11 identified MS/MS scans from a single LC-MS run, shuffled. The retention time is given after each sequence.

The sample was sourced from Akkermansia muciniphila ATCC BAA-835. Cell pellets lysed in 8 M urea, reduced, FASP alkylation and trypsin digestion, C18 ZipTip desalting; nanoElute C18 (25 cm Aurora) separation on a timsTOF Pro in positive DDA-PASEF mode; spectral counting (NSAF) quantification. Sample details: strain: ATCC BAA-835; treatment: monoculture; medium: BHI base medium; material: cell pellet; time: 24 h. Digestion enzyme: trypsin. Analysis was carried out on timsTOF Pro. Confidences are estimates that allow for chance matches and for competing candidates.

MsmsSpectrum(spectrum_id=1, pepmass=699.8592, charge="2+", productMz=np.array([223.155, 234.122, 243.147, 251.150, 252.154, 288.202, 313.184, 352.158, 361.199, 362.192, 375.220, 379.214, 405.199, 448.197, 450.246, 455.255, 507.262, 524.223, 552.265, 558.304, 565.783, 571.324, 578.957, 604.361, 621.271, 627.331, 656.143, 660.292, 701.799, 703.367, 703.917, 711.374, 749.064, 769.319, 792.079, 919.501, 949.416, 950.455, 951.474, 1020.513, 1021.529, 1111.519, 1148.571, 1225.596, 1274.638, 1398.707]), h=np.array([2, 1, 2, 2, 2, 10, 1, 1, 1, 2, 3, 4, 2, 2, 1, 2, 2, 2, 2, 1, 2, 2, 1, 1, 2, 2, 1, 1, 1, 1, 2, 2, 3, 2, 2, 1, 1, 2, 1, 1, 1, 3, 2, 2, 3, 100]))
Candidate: HLQAGFSSPADLR
Certainty: 0.99
Fragment assignments: 1398.707 is p | 288.202 is y(2) | 379.214 is b(3) | 1111.519 is b(11) | 1148.571 is y(11) | 223.155 is a(2) | 571.324 is y(5) | 251.150 is b(2) | 565.783 is y(11)-H2O++ | 507.262 is b(5) | 361.199 is b(3)-H2O | 450.246 is b(4) | 1020.513 is y(10)
Elution time: 13.7 minutes

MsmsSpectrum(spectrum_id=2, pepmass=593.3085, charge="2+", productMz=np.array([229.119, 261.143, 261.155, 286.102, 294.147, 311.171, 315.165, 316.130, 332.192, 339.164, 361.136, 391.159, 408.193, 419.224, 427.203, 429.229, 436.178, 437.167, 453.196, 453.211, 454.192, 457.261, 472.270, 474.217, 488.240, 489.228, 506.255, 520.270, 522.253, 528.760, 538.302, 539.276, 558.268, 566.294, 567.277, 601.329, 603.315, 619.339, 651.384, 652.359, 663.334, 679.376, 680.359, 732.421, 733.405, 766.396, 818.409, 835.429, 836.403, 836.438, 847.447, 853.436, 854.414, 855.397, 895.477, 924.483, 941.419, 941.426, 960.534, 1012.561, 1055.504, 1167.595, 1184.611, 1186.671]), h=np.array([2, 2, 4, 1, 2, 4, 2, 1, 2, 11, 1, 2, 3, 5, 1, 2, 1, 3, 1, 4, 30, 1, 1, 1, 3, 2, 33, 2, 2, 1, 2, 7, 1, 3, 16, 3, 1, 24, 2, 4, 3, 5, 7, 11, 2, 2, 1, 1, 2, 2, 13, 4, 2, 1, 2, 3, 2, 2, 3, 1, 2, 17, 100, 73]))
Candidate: (-17.03)-QNIDLISSANK
Certainty: 0.99
Fragment assignments: 506.255 is y(5) | 454.192 is b(4) | 619.339 is y(6) | 567.277 is b(5) | 847.447 is y(8) | 339.164 is b(3) | 732.421 is y(7) | 680.359 is b(6) | 419.224 is y(4) | 311.171 is a(3) | 261.155 is y(2) | 488.240 is y(5)-H2O | 437.167 is b(4)-NH3 | 601.329 is y(6)-H2O | 960.534 is y(9) | 663.334 is b(6)-NH3 | 489.228 is y(5)-NH3 | 229.119 is internal ID | 332.192 is y(3) | 315.165 is y(3)-NH3 | 854.414 is b(8) | 429.229 is internal DLIS | 836.403 is b(8)-H2O | 436.178 is b(4)-H2O
Elution time: 13.8 minutes

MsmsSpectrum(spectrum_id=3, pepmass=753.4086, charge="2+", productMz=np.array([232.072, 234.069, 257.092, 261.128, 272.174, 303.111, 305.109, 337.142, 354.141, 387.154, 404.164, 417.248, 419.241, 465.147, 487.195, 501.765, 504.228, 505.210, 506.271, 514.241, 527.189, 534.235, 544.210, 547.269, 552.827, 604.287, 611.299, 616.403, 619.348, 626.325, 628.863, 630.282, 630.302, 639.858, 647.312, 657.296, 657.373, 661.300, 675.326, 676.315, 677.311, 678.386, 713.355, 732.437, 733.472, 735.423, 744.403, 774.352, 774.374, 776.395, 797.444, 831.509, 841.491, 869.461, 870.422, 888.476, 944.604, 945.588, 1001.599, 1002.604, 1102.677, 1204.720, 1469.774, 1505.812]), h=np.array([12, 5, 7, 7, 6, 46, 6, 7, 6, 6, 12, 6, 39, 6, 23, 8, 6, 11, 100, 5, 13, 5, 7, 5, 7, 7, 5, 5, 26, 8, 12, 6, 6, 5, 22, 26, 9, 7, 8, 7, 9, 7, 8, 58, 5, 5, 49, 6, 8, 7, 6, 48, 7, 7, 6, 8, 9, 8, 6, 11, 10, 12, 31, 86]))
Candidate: C(+57.02)AATTGLVLLSPFR
Certainty: 0.99
Fragment assignments: 506.271 is y(4) | 1505.812 is p | 732.437 is y(6) | 744.403 is p-H2O++ | 831.509 is y(7) | 303.111 is b(3) | 419.241 is y(3) | 619.348 is y(5) | 657.296 is b(7)-H2O | 487.195 is b(5)-H2O | 404.164 is b(4) | 628.863 is y(12)-H2O++ | 232.072 is b(2) | 505.210 is b(5) | 1102.677 is y(10) | 944.604 is y(8) | 774.374 is b(8) | 675.326 is b(7) | 544.210 is b(6)-H2O | 869.461 is b(9)-H2O | 1001.599 is y(9)
Elution time: 24.1 minutes

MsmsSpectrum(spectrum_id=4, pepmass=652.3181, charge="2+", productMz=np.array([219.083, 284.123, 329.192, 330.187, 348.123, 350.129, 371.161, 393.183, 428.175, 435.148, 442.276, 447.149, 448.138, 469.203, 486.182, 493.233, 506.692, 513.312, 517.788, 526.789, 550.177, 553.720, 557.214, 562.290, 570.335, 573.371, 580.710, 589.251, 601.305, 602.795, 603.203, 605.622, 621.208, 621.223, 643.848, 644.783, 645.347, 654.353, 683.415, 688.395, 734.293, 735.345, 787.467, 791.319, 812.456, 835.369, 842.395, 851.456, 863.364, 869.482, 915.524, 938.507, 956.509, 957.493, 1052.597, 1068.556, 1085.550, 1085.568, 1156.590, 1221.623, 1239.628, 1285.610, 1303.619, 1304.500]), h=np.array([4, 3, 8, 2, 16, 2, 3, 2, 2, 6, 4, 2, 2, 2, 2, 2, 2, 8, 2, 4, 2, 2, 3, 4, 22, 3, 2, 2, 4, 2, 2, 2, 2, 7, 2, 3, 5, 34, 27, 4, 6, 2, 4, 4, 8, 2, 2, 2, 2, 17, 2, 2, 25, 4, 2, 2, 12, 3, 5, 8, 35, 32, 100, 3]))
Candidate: M(+15.99)AESGELGALGPR
Certainty: 0.99
Fragment assignments: 1303.619 is p | 683.415 is y(7) | 956.509 is y(10) | 570.335 is y(6) | 869.482 is y(9) | 348.123 is b(3) | 1085.550 is y(11) | 513.312 is y(5) | 329.192 is y(3) | 812.456 is y(8) | 621.223 is b(6) | 435.148 is b(4) | 734.293 is b(7) | 1156.590 is y(12) | 442.276 is y(4) | 791.319 is b(8) | 219.083 is b(2) | 557.214 is b(6)-CH4SO | 284.123 is b(3)-CH4SO | 938.507 is y(10)-H2O | 428.175 is b(5)-CH4SO | 851.456 is y(9)-H2O | 603.203 is b(6)-H2O
Elution time: 13.6 minutes

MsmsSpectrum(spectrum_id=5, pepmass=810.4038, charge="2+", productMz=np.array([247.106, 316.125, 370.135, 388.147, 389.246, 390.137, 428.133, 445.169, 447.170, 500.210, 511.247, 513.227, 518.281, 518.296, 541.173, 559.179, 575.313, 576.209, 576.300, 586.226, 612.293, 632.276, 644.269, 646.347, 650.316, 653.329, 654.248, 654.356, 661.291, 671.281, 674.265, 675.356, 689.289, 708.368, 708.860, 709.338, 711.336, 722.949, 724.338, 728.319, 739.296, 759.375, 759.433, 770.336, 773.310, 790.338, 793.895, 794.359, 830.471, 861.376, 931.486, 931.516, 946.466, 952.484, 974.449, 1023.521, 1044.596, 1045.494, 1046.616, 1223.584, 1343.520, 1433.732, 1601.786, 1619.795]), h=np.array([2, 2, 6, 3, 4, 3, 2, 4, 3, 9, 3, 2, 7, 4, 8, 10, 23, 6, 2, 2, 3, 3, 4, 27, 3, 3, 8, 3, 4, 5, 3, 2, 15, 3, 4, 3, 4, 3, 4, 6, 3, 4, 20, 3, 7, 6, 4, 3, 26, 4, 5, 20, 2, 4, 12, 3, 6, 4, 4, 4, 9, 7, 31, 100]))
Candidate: GESNGMLTAIAGETLR
Certainty: 0.99
Fragment assignments: 1619.795 is p | 646.347 is y(6) | 830.471 is y(8) | 575.313 is y(5) | 931.516 is y(9) | 759.433 is y(7) | 689.289 is b(7) | 974.449 is b(10) | 559.179 is b(6)-NH3 | 1433.732 is y(14) | 773.310 is b(8)-NH3 | 790.338 is b(8) | 576.209 is b(6) | 370.135 is b(4)-H2O | 1044.596 is y(10) | 671.281 is b(7)-H2O | 861.376 is b(9) | 518.296 is y(4) | 389.246 is y(3) | 661.291 is a(7) | 708.860 is y(14)-NH3++ | 1045.494 is b(11) | 445.169 is b(5) | 708.368 is y(14)-H2O++ | 388.147 is b(4) | 428.133 is b(5)-NH3 | 946.466 is a(10)
Elution time: 20.3 minutes

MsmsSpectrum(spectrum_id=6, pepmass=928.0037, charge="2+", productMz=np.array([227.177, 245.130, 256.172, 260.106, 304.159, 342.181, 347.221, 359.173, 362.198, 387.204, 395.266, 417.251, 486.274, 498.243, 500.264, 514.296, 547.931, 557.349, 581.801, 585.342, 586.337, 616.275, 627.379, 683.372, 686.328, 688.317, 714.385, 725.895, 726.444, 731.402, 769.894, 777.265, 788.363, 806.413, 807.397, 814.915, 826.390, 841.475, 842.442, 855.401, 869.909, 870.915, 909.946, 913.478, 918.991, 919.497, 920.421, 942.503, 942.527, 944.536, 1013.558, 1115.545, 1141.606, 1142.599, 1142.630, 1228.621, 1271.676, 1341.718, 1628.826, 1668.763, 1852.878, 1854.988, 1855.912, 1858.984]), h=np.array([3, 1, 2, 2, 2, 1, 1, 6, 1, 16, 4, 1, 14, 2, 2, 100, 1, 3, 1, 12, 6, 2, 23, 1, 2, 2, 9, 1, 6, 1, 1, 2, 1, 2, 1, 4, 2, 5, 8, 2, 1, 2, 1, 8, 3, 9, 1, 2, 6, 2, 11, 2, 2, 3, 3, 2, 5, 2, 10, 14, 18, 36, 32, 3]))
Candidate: LIC(+57.02)VVEQATDVIPIER
Certainty: 0.99
Fragment assignments: 514.296 is y(4) | 1854.988 is p | 627.379 is y(5) | 387.204 is b(3) | 486.274 is b(4) | 585.342 is b(5) | 1013.558 is y(9) | 1628.826 is y(14) | 919.497 is p-NH3++ | 714.385 is b(6) | 913.478 is b(8) | 842.442 is b(7) | 942.527 is y(8) | 359.173 is internal C(+57.02)VV | 726.444 is y(6) | 841.475 is y(7) | 814.915 is y(14)++ | 227.177 is b(2) | 918.991 is p-H2O++ | 1142.599 is y(10) iso1 | 557.349 is a(5) | 304.159 is y(2) | 1341.718 is b(12) | 1141.606 is y(10) | 260.106 is internal C(+57.02)V | 1228.621 is b(11) | 806.413 is y(14)-NH3++ | 725.895 is y(13)-H2O++
Elution time: 22.0 minutes

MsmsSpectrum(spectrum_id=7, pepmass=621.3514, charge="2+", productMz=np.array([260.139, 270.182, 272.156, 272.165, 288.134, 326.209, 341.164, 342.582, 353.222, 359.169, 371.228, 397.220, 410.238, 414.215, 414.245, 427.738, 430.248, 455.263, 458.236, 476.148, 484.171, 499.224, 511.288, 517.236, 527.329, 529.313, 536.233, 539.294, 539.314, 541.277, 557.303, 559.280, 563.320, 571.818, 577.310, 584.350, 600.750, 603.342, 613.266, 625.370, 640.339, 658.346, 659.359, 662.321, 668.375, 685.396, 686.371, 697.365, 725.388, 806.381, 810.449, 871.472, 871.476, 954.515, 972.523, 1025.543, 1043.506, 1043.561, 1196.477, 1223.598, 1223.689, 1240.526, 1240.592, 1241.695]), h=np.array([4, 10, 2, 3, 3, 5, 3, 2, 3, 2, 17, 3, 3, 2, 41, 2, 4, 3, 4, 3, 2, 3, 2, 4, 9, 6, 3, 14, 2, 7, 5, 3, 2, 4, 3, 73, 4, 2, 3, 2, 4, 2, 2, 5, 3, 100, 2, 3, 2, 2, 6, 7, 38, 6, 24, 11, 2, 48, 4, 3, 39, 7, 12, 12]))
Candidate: VVATWTGIPAAR
Certainty: 0.99
Fragment assignments: 685.396 is y(7) | 584.350 is y(6) | 1043.561 is y(10) | 414.245 is y(4) | 871.476 is y(8) | 972.523 is y(9) | 371.228 is b(4) | 539.294 is b(5)-H2O | 1241.695 is p | 1025.543 is y(10)-H2O | 270.182 is b(3) | 527.329 is y(5) | 529.313 is a(5) | 954.515 is y(9)-H2O | 810.449 is b(8)-H2O | 557.303 is b(5) | 260.139 is internal TW-CO | 640.339 is b(6)-H2O | 458.236 is internal VATW | 571.818 is y(11)++ | 288.134 is internal TW | 697.365 is b(7)-H2O | 668.375 is y(7)-NH3 | 397.220 is y(4)-NH3 | 359.169 is internal ATW
Elution time: 17.2 minutes

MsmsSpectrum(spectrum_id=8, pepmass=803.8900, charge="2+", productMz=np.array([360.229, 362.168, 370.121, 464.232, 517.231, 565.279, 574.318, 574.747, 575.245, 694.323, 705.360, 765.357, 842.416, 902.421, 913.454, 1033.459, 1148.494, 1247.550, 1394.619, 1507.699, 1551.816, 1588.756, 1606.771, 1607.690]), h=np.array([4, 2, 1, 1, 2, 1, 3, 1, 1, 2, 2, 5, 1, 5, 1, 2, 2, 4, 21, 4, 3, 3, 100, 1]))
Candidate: VIFVDMHAETTSEK
Certainty: 0.99
Fragment assignments: 1606.771 is p | 1394.619 is y(12) | 902.421 is y(8) | 765.357 is y(7) | 1247.550 is y(11) | 360.229 is b(3) | 1507.699 is y(13) | 574.318 is b(5) | 1033.459 is y(9) | 1148.494 is y(10) | 705.360 is b(6) | 517.231 is y(9)++ | 694.323 is y(6) | 362.168 is internal FVD | 913.454 is b(8) | 464.232 is y(4) | 575.245 is y(10)++ iso1 | 574.747 is y(10)++ | 565.279 is y(5) | 842.416 is b(7)
Elution time: 15.1 minutes

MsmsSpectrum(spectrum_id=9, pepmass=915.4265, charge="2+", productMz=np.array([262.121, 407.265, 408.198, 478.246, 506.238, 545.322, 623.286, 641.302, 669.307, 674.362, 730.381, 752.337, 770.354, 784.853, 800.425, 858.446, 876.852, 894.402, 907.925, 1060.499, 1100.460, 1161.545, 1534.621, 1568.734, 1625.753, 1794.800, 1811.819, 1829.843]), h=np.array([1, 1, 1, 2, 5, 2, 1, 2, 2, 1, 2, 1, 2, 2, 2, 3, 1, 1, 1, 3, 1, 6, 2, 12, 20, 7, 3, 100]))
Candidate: GFGPFYTSDGAGEHFLK
Certainty: 0.99
Fragment assignments: 1829.843 is p | 1625.753 is y(15) | 1568.734 is y(14) | 1161.545 is y(11) | 506.238 is b(5) | 858.446 is y(8) | 1060.499 is y(10) | 770.354 is b(7) | 478.246 is a(5) | 669.307 is b(6) | 641.302 is a(6) | 730.381 is y(6) | 407.265 is y(3) | 1100.460 is b(11) | 262.121 is b(3) | 752.337 is b(7)-H2O
Elution time: 18.9 minutes

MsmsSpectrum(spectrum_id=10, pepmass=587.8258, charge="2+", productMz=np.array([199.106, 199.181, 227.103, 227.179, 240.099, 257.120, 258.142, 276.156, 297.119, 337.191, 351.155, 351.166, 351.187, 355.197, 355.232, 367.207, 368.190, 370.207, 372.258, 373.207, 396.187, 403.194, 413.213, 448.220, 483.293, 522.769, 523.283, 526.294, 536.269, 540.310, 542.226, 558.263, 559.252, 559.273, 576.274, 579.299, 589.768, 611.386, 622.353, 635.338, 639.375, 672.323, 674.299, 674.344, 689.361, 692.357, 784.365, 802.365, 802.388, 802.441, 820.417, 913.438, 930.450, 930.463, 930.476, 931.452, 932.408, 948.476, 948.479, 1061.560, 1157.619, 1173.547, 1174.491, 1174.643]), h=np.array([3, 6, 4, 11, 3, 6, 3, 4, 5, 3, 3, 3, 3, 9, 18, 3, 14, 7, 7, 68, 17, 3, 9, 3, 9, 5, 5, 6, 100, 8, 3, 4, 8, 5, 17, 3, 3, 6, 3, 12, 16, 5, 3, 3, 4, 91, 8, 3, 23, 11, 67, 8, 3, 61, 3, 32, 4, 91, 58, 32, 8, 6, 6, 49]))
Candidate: LIQQGVYPEK
Certainty: 0.99
Fragment assignments: 536.269 is y(4) | 692.357 is y(6) | 373.207 is y(3) | 820.417 is y(7) | 930.463 is y(8)-H2O | 948.479 is y(8) | 1174.643 is p | 1061.560 is y(9) | 931.452 is y(8)-NH3 | 355.232 is b(3) | 639.375 is b(6) | 635.338 is y(5) | 802.441 is b(7) | 227.179 is b(2) | 483.293 is b(4) | 413.213 is internal QQGV | 355.197 is y(3)-H2O | 540.310 is b(5) | 370.207 is internal IQQ | 611.386 is a(6) | 199.181 is a(2) | 522.769 is y(9)-NH3++ | 523.283 is b(5)-NH3 | 227.103 is internal PE | 276.156 is y(2) | 258.142 is y(2)-H2O | 199.106 is internal PE-CO | 622.353 is b(6)-NH3 | 448.220 is internal QGVY | 674.344 is y(6)-H2O
Elution time: 11.7 minutes

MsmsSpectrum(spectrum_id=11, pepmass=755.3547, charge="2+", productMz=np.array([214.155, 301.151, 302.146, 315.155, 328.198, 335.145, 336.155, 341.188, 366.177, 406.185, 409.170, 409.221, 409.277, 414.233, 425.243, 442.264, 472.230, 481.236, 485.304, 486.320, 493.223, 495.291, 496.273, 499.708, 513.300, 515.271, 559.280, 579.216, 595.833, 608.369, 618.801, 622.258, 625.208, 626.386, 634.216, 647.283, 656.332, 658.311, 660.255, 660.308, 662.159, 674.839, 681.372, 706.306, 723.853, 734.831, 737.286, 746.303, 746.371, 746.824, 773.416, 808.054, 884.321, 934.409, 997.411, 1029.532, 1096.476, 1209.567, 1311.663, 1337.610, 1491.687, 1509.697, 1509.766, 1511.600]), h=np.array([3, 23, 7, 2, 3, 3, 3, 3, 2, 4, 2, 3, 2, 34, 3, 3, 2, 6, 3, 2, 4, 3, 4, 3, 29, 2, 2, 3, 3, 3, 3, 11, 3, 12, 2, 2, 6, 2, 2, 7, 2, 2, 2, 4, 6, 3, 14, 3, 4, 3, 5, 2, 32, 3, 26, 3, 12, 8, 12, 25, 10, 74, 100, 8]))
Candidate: TAQLVIM(+15.99)DESAC(+57.02)R
Certainty: 0.99
Fragment assignments: 1509.697 is p | 414.233 is b(4) | 884.321 is y(7) | 513.300 is b(5) | 997.411 is y(8) | 1337.610 is y(11) | 301.151 is b(3) | 737.286 is y(6) | 1096.476 is y(9) | 626.386 is b(6) | 622.258 is y(5) | 1209.567 is y(10) | 660.308 is y(11)-H2O++ | 773.416 is b(7) | 406.185 is y(3) | 493.223 is y(4) | 496.273 is b(5)-NH3 | 335.145 is y(2) | 495.291 is b(5)-H2O | 608.369 is b(6)-H2O | 485.304 is a(5)
Elution time: 13.1 minutes